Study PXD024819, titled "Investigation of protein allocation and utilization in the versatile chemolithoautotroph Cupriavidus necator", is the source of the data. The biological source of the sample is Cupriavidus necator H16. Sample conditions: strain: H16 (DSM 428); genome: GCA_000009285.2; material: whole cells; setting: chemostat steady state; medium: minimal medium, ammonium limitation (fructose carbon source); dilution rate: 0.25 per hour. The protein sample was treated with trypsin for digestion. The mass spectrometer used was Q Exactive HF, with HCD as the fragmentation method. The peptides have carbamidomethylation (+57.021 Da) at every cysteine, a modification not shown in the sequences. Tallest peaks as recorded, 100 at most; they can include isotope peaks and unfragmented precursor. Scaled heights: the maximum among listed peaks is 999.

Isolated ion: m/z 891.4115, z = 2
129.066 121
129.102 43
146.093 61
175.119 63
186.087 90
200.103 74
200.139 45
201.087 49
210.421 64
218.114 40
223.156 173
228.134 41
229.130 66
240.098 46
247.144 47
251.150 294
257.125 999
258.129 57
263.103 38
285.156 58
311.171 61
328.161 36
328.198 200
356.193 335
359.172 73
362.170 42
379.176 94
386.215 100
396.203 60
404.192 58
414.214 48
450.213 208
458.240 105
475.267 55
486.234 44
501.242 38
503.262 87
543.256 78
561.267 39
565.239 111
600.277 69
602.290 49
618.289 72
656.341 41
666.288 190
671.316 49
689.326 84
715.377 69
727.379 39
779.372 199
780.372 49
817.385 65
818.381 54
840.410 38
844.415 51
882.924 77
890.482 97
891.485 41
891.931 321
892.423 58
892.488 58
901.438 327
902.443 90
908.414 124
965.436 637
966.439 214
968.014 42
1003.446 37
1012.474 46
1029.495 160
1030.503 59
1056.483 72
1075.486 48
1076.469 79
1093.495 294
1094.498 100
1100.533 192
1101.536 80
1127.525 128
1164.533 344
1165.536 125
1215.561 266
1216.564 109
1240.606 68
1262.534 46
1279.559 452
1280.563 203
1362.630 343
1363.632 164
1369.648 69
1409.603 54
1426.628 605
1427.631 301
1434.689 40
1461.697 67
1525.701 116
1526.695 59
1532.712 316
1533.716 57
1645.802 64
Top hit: AGQVFDAQGELTDAGM[Oxidation]R (confidence 0.99)
Modified residues: oxidation on M16 | Formula: C73H116N22O28S | Theoretical neutral mass: 1780.8050 Da | Precursor mass error: +1.9 ppm | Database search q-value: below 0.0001 | Stretches of unproven order: A1-G2, G15-M16
Explained peaks: 257.125 -> b3, 965.436 -> y9, 1426.628 -> y13, 1279.559 -> y12, 1164.533 -> y11, 1362.630 -> y13-CH4SO, 356.193 -> b4, 901.438 -> y9-CH4SO, 1427.631 -> y13 13C, 1093.495 -> y10, 1215.561 -> y12-CH4SO, 966.439 -> y9 13C, 450.213 -> y4, 1280.563 -> y12 13C, 328.198 -> a4, 779.372 -> y7, 1100.533 -> y11-CH4SO, 666.288 -> y6, 1363.632 -> y13-CH4SO 13C, 1029.495 -> y10-CH4SO, 1165.536 -> y11 13C, 908.414 -> y8, 129.066 -> b2, 1525.701 -> y14, 565.239 -> y5, 1216.564 -> y12-CH4SO 13C, 1094.498 -> y10 13C, 386.215 -> y4-CH4SO, 379.176 -> y3, 186.087 -> GQ internal, 902.443 -> y9-CH4SO 13C, 503.262 -> b5, 689.326 -> b7, 1101.536 -> y11-CH4SO 13C, 1076.469 -> y10-NH3, 200.103 -> AQ internal, 618.289 -> b6, 600.277 -> b6-H2O, 715.377 -> y7-CH4SO, 1461.697 -> y14-CH4SO, 229.130 -> a3, 817.385 -> b8, 175.119 -> y1, 1030.503 -> y10-CH4SO 13C, 1526.695 -> y14 13C, 285.156 -> GQV internal, 258.129 -> b3 13C, 475.267 -> a5, 818.381 -> b8 13C, 1409.603 -> y13-NH3, 844.415 -> y8-CH4SO, 780.372 -> y7 13C, 602.290 -> y6-CH4SO, 671.316 -> b7-H2O, 1075.486 -> y10-H2O, 247.144 -> VF internal, 240.098 -> b3-NH3, 1262.534 -> y12-NH3, 200.139 -> QV-CO internal, 486.234 -> b5-NH3, 362.170 -> VFD internal, 228.134 -> QV internal, 501.242 -> y5-CH4SO, 263.103 -> FD internal, 1003.446 -> b10
Further peaks fit a co-eluting peptide: HLYEIASETQSEFTK, 2+, precursor 891.93. Ions: 251.150 -> b2, 414.214 -> b3, 543.256 -> b4, 656.341 -> b5, 727.379 -> b6, 840.410 -> y7, 1056.483 -> y9, 1127.525 -> y10, 1240.606 -> y11, 1369.648 -> y12, 1532.712 -> y13, 1645.802 -> y14